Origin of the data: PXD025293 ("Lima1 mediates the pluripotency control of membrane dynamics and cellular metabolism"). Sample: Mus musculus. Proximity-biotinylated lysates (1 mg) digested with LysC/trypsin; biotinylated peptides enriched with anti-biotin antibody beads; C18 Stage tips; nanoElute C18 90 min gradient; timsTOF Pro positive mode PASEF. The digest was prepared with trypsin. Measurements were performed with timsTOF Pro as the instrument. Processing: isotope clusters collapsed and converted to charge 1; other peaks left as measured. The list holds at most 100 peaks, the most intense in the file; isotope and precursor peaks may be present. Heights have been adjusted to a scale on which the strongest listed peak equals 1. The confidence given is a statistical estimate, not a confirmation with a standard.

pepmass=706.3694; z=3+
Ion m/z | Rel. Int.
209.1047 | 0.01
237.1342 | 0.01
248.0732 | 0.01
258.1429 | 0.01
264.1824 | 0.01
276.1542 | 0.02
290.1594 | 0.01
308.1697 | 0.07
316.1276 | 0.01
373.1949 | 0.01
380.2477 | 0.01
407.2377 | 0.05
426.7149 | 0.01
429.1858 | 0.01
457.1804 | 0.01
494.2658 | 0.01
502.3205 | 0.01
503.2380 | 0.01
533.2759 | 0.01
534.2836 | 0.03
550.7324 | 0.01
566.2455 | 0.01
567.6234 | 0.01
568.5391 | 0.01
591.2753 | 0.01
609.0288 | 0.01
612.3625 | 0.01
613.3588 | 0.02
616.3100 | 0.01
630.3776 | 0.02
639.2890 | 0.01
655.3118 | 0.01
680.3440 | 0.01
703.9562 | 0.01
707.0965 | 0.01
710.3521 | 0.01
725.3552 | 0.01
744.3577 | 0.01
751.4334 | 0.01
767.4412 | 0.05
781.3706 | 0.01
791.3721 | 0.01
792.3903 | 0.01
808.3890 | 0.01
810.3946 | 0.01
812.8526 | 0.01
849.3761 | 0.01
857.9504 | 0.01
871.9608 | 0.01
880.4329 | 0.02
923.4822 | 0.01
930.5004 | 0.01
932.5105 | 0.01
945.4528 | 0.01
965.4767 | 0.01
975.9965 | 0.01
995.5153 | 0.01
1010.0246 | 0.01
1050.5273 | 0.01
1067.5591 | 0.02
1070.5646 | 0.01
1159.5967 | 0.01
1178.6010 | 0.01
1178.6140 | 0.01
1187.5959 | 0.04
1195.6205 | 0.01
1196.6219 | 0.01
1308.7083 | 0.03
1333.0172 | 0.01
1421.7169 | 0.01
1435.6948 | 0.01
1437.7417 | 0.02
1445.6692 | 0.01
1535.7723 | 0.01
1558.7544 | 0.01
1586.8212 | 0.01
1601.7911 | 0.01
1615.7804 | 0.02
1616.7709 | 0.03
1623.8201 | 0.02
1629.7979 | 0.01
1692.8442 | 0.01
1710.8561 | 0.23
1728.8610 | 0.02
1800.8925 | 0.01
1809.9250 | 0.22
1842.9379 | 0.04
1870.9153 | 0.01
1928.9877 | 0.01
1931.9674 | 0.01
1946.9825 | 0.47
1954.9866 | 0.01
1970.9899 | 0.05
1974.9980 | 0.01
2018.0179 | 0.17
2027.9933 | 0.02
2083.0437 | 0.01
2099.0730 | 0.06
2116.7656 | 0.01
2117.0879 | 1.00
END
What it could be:
1. VAHVSWELQHYHQLLEK (prob. 0.99)
Mods: none | Intensity explained: 84% | Cleavages seen: 16 of 16 | From protein: Methionine--tRNA ligase, cytoplasmic (Mars1, Q68FL6) | Protein's organism: Mus musculus | Order not fixed by the main ion series: none
Fragment annotation: 276.1542 [y2 +EK]; 502.3205 [y4 +LL]; 630.3776 [y5 +Q]; 767.4412 [y6 +H]; 930.5004 [y7 +Y]; 1067.5591 [y8 +H]; 534.2836 [y8++]; 1195.6205 [y9 +Q]; 1308.7083 [y10 +L]; 1437.7417 [y11 +E]; 1623.8201 [y12 +W]; 1710.8561 [y13 +S]; 1809.9250 [y14 +V]; 1946.9825 [y15 +H]; 2018.0179 [y16 +A]; 308.1697 [b3 +VAH]; 407.2377 [b4 +V]; 494.2658 [b5 +S]; 680.3440 [b6 +W]; 1050.5273 [b9 +ELQ]; 1187.5959 [b10 +H]; 744.3577 [b12++ +YH]; 1615.7804 [b13 +Q]; 808.3890 [b13++]; 1728.8610 [b14 +L]; 1970.9899 [b16 +LE]; 258.1429 [y2-H2O]; 612.3625 [y5-H2O]; 613.3588 [y5-NH3]; 1178.6010 [y9-NH3]; 1692.8442 [y13-H2O]; 1928.9877 [y15-H2O]; 965.4767 [y15-NH3++]; 290.1594 [b3-H2O]; 791.3721 [b7-H2O]; 1159.5967 [a10]; 2117.0879 [precursor]; 209.1047 [internal-AH]; 237.1342 [internal-HV]; 316.1276 [internal-WE]; 429.1858 [internal-QHY]; 566.2455 [internal-QHYH]; 1196.6219 [y9 M+1]; 1616.7709 [b13 M+1]